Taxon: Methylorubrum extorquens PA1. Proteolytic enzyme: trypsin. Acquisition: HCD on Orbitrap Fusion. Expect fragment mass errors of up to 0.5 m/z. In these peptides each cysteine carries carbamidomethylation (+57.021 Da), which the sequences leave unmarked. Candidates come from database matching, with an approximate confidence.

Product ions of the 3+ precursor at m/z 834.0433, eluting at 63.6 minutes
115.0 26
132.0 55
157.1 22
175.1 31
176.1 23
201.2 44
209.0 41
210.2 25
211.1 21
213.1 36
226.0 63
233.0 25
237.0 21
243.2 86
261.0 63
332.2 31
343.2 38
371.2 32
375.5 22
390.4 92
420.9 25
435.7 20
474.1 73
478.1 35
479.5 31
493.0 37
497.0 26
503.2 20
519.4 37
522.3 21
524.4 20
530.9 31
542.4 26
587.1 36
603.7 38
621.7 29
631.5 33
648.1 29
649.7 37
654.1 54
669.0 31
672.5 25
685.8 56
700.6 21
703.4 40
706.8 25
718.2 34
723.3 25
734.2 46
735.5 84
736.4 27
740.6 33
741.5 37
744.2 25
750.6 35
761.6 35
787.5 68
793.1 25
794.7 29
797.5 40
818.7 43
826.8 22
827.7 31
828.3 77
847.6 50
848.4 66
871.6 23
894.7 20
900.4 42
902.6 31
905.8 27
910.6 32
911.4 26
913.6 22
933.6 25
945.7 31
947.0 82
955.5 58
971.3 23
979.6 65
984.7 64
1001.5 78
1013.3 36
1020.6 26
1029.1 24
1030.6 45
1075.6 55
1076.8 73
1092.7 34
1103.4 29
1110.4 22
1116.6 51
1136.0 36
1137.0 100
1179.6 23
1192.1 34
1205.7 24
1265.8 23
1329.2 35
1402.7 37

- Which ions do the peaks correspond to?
  175.1 y1 +R
519.4 y4 +SQE
648.1 y5 +E
735.5 y6 +S
848.4 y7 +L
979.6 y8 +M
1110.4 y9 +M
1402.7 y11 +YE
750.6 y12++ +P
900.4 b8
1001.5 b9 +T
631.5 b11++ +PY
761.6 b13++ +EM
826.8 b14++ +M
157.1 y1-H2O
828.3 parent-H2O+++
736.4 y6 isotope

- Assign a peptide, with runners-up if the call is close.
  VPTREEGMTPYEMMLSESQER 0.99

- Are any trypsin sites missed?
  The enzyme failed to cut after R4, giving a count of 1.

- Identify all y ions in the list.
  y1, y4, y5, y6, y7, y8, y9, y11 and y12.

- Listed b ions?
  b8, b9, b11, b13 and b14.